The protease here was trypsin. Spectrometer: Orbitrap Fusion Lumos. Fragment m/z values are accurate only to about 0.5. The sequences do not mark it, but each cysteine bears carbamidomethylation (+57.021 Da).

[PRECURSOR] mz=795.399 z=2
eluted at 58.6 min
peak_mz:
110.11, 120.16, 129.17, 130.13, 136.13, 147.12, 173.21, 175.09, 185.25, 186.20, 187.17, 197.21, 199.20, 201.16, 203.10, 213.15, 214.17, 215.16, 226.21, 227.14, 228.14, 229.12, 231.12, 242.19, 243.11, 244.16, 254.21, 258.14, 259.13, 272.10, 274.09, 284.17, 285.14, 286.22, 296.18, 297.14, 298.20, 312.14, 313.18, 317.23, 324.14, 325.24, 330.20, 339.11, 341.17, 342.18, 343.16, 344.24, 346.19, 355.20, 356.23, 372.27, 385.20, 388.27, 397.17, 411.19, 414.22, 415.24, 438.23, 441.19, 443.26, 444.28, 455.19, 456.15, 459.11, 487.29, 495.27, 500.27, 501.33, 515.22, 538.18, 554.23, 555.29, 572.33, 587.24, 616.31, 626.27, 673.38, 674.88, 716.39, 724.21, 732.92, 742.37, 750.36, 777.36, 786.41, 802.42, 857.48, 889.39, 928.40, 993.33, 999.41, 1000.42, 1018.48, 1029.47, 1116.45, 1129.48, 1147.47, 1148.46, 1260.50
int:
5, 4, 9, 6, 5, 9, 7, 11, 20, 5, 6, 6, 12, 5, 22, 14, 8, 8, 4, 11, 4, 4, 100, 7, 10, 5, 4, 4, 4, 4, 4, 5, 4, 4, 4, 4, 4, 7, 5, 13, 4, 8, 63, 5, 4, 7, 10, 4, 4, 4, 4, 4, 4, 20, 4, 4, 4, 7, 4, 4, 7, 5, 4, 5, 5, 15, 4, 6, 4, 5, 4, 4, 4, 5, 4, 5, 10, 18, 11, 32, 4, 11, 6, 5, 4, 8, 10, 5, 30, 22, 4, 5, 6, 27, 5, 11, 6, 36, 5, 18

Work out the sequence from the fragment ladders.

The 2+ precursor ion, m/z 795.399, has neutral mass 1588.783 Da.

Beginning at water plus a proton (19.018), read the y ions from the C-terminus:
y1 147.12: +128.10 = K/Q
y3 317.23: +170.11 = maybe A + V, or G + L/I; order not shown
y4 388.27: +71.04 = A
y5 487.29: +99.02 = V
y6 616.31: +129.02 = E
y7 673.38: +57.07 = G
y8 802.42: +129.04 = E
y9 889.39: +86.97 = S
y10 1018.48: +129.09 = E
y11 1147.47: +128.99 = E
y12 1260.50: +113.03 = L/I
Gap between the last y ion and the whole peptide (MH+): 329.29 = an unassigned stretch

The b ladder begins at 1.007 (a proton) and is read from the N-terminus:
b2 231.12: +230.11 = maybe D + D, or E + T, or M + V; order not shown
b3 330.20: +99.08 = V
b4 443.26: +113.06 = L/I
b5 572.33: +129.07 = E

The steps fix [230.11 Da]VLEESEGEVA[170.11 Da](K/Q), where a mass stands for residues that they leave open. I and L are not distinguished.

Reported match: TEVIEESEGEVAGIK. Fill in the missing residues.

TE accounts for the 230.11 gap (calc. 230.090).
GI accounts for the 170.11 gap (calc. 170.106).
Calculated mass 1588.783 Da; observed 1588.783 Da.

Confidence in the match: 99%
Identified fragments: 147.12 (y1 +K); 317.23 (y3 +GI); 388.27 (y4 +A); 487.29 (y5 +V); 616.31 (y6 +E); 673.38 (y7 +G); 802.42 (y8 +E); 889.39 (y9 +S); 1018.48 (y10 +E); 1147.47 (y11 +E); 1260.50 (y12 +I); 231.12 (b2 +TE); 330.20 (b3 +V); 443.26 (b4 +I); 572.33 (b5 +E); 129.17 (y1-H2O); 242.19 (y2-H2O); 243.11 (y2-NH3); 1000.42 (y10-H2O); 1129.48 (y11-H2O); 213.15 (b2-H2O); 312.14 (b3-H2O); 554.23 (b5-H2O); 203.10 (a2); 415.24 (a4); 786.41 (precursor-H2O++); 1148.46 (y11 isotope)